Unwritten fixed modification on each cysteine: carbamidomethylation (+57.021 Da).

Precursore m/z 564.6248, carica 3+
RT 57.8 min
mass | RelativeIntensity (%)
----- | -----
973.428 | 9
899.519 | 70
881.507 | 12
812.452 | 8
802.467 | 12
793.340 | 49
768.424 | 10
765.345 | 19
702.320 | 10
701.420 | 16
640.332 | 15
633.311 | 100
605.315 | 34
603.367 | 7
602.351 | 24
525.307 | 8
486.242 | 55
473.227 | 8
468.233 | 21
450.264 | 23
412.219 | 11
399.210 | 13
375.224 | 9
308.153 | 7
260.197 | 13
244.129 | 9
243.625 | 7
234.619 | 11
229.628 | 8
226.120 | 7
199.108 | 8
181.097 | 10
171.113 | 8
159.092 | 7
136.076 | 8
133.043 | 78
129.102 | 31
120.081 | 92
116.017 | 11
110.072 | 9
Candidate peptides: {"RNQSFCPTVNLDKL": "99%"}
PTMs: only the fixed ones; Chemical formula: C72H118N22O23S; Calculated monoisotopic mass: 1690.8461 Da; Error: +3.8 ppm; Bond coverage: 9 of 13; Source protein: Large ribosomal subunit protein uL15 (RPL27A, P46776); Protein positions: 65-78; Protein's organism: Homo sapiens; Measured neutral mass: 1690.853 Da; Order not fixed by the main ion series: R1-Q3, N10-L11, K13-L14
What each peak is:
120.081 → imm(F)
133.043 → imm(C(cam))
171.113 → internal PT-CO
181.097 → internal PT-H2O
199.108 → internal PT
234.619 → b4-H2O++
243.625 → b4++
244.129 → internal DK
260.197 → y2+
308.153 → b5-H2O++
375.224 → y3+
399.210 → b3+
412.219 → internal PTVN
450.264 → y8++
468.233 → b4-H2O+
486.242 → b4+
525.307 → internal PTVNL
602.351 → y5+
605.315 → a5+
633.311 → b5+
640.332 → internal PTVNLD
701.420 → y6+
765.345 → a6+
793.340 → b6+
802.467 → y7+
881.507 → y8-H2O+
899.519 → y8+
973.428 → b8-H2O+

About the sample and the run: The origin of the sample is Homo sapiens. The sample: extract: whole proteome; method: triplex SILAC (light/medium/heavy), basic reversed-phase fractionation, Q Exactive; silac mix: light DMSO, medium lenalidomide 1 uM, heavy lenalidomide 10 uM; fraction: 06. Fragmentation: HCD.